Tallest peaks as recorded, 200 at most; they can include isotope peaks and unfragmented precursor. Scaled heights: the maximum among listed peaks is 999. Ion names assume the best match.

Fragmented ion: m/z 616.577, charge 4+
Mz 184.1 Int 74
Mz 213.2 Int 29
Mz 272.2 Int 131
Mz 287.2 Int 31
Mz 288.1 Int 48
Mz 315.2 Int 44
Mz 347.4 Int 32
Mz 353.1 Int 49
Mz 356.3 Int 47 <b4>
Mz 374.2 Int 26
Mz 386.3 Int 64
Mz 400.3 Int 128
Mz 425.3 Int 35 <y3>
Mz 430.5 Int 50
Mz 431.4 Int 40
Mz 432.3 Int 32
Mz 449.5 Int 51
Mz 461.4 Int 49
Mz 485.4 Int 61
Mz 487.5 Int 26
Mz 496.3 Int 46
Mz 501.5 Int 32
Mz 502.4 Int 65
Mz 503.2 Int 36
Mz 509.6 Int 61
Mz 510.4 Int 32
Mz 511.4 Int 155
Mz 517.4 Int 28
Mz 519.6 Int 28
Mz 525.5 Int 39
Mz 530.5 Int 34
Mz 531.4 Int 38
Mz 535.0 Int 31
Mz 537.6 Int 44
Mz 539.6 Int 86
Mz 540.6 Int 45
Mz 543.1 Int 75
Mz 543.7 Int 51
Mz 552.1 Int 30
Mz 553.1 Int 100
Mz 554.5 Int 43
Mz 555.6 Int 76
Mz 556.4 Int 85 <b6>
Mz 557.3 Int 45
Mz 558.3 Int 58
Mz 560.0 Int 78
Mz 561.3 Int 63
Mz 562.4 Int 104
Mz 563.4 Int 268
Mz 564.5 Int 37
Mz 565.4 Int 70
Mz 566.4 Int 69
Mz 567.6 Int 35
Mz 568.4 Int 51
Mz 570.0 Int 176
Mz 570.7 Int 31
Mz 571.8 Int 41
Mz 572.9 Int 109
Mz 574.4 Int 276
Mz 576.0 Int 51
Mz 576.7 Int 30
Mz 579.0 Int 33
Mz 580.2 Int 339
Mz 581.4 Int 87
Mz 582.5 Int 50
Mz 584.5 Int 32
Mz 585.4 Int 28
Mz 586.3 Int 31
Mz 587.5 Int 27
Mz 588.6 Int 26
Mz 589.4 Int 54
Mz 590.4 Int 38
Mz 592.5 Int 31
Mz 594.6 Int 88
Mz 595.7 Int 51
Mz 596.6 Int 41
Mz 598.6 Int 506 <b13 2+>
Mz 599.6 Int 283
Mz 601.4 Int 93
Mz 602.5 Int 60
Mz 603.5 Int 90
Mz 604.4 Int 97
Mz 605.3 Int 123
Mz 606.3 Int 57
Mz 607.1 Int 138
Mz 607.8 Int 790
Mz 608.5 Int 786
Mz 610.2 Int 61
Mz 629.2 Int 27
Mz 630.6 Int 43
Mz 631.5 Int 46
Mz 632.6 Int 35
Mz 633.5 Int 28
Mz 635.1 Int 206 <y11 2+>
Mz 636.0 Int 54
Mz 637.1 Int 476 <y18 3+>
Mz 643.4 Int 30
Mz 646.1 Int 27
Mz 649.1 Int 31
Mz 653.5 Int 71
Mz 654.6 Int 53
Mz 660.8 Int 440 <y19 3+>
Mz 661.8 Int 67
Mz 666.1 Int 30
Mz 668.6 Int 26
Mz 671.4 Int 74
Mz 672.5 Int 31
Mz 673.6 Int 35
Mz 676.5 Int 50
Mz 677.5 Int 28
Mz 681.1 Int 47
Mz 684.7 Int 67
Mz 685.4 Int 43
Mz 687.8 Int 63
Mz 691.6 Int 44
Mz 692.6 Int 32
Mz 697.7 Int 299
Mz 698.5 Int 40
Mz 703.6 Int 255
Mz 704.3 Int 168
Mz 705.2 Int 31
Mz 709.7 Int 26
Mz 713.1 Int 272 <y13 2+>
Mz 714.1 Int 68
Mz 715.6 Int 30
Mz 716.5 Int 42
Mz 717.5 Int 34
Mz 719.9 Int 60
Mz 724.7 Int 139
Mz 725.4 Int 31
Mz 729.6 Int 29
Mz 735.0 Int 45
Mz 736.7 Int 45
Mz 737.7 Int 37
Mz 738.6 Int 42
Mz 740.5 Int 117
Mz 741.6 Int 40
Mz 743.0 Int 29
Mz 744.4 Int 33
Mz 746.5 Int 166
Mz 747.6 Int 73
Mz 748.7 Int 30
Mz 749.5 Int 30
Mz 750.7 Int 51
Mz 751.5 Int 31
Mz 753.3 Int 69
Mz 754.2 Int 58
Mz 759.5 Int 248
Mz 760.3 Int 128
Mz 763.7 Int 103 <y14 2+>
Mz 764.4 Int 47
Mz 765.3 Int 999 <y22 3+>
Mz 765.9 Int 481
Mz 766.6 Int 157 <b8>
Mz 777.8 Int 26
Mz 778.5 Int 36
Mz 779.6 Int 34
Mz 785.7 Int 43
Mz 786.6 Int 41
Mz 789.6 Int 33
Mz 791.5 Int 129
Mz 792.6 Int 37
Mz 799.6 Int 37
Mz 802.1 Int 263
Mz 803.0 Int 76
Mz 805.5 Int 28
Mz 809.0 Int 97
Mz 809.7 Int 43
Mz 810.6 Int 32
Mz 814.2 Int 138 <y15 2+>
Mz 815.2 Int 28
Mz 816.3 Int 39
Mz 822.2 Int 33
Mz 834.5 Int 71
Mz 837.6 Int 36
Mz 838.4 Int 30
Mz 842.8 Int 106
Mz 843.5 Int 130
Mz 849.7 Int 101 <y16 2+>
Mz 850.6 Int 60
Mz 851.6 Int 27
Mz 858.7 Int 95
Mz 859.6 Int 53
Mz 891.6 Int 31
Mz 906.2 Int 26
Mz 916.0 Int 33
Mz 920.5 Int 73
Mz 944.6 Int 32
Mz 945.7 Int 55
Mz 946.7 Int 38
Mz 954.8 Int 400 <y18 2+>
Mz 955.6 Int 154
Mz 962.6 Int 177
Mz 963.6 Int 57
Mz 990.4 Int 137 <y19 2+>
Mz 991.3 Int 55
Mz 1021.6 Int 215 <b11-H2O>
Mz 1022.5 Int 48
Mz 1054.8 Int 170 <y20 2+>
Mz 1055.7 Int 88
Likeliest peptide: AVGQEAPLATTGVGTEDKAELHLR
Assignment confidence: high
Not ruled out: none
PTMs: none
Molecular formula: C105H175N31O37
Calculated monoisotopic mass: 2462.2765 Da
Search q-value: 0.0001
Measured neutral mass: 2462.279 Da
Order not fixed by the main ion series: A1-V2, G3-Q4, P7-L8, G12-V13, G14-L21, H22-R24

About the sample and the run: Source species: Rattus norvegicus. The sample: material: neonatal rat cardiomyocytes, membrane protein fraction. Cleavage enzyme: trypsin. Instrument of acquisition: Orbitrap Fusion Lumos. MS2 resolution: low (0.5 m/z tolerance).